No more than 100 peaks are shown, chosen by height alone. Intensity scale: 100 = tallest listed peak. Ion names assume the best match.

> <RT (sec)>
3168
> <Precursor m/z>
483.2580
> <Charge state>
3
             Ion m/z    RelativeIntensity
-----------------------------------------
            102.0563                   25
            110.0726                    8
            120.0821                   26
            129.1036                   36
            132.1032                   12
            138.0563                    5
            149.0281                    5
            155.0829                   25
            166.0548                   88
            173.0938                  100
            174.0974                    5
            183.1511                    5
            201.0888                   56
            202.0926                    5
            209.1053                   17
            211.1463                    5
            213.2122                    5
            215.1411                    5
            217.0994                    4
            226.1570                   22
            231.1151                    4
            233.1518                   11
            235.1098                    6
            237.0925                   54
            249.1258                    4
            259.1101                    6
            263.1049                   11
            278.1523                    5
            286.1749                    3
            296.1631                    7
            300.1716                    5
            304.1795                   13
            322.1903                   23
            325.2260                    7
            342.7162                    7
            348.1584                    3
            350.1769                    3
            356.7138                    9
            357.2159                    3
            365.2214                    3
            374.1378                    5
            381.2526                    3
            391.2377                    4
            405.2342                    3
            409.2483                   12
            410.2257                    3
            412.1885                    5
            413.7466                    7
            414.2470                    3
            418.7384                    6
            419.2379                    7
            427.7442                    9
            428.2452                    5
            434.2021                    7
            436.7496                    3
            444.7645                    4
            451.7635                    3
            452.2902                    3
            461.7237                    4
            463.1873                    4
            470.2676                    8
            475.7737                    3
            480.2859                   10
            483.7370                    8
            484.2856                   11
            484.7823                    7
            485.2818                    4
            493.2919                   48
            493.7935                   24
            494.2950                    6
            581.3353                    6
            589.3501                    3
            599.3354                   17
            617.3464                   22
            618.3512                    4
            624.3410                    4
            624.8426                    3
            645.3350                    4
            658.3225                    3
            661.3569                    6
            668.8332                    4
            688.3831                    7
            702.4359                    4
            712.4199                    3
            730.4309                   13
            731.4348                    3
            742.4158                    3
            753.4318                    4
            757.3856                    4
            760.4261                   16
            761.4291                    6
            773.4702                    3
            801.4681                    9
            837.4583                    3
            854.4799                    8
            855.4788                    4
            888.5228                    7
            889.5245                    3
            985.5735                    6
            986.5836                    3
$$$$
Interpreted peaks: a2 = 173.0938 | b2 = 201.0888 | y9^2 = 493.2919 | immonium F = 120.0821 | immonium E = 102.0563 | y9^2+i = 493.7935 | y7 = 760.4261 | y1 = 132.1032 | y2 = 233.1518 | y8 = 888.5228 | internal-PKV = 325.2260 | y6 = 661.3569 | y7+i = 761.4291 | y9 = 985.5735 | y9^2+2i = 494.2950 | a2+i = 174.0974 | b2+i = 202.0926 | y2-H2O = 215.1411 | y11^2 = 624.3410 | y8^2 = 444.7645 | b4 = 463.1873 | y11^2+i = 624.8426 | y7-H2O = 742.4158 | y8+i = 889.5245 | y9+i = 986.5836 | internal-VKE = 357.2159 | b3 = 348.1584
Likeliest peptide: AEFDPKVKEGNTL, probability 99%
Molecular formula: C64H102N16O22 | Intensity explained: 38% | Bond coverage: 8 of 12 | Protein: H2.0-like homeobox protein (HLX, Q14774) | Protein's organism: Homo sapiens | Neutral mass: 1446.752 Da | Residues the ladder does not order: A1-E2, K8-N11

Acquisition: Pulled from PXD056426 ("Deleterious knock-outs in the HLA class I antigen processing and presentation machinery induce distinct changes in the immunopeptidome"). This one is from Homo sapiens. Experimental condition: strain: HAP1; material: cultured cells; extract: HLA class I immunopeptides (W6/32 immunoprecipitation). The experiment did not involve protease digestion of the sample. MS/MS on Q Exactive HF, fragmentation by HCD.